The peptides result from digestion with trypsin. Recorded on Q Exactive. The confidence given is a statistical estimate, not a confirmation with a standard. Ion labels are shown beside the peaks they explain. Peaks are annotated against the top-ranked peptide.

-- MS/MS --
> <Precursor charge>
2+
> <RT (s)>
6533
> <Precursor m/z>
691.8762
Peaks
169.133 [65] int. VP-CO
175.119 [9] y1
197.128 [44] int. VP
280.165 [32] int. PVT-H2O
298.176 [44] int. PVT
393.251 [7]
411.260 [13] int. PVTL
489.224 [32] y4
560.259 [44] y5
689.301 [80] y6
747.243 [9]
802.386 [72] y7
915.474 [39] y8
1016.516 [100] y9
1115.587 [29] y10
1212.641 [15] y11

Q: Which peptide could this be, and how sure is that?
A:
1. AVPVTLIEAGPC[Carbamidomethyl]R [secure, 99%]

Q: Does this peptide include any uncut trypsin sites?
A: No missed cleavages.

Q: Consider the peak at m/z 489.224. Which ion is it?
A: m/z 489.224, ion y4, the last 4 residues (GPCR), charge 1+.